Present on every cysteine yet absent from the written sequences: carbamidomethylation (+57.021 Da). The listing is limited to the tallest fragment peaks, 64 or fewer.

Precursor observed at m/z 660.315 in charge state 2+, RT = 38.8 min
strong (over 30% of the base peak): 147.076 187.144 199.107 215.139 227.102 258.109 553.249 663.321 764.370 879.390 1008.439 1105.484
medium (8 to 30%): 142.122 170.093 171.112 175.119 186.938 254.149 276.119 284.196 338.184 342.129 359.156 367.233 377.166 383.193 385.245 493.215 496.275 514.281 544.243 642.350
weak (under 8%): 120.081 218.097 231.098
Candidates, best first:
1) LTPEDTGLCSAR, probability 99%
Modifications: only the fixed ones | Elemental formula: C53H90N16O21S | Calculated mass: 1318.6187 Da | Share of listed intensity explained: 69% | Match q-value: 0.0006 | Neutral mass: 1318.615 Da | Stretches of unproven order: L1-T2, G7-L8, C9-A11
Annotation:
* 171.112 = internal-GL
* 175.119 = y1
* 187.144 = a2
* 199.107 = internal-TP
* 215.139 = b2
* 227.102 = internal-PE
* 284.196 = a3
* 342.129 = internal-PED
* 493.215 = y4
* 544.243 = y10-H2O++
* 553.249 = y10++
* 663.321 = y6
* 764.370 = y7
* 879.390 = y8
* 1008.439 = y9
* 1105.484 = y10

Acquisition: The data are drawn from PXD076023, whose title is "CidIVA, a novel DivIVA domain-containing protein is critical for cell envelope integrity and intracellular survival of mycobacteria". Recorded for this sample: organism: Mycobacterium smegmatis; material: cell lysate immunoprecipitate; treatment: anti-FLAG pull-down; time: 12 h growth. Digestion protease: trypsin. Note that the data were acquired on orbitrap with HCD fragmentation.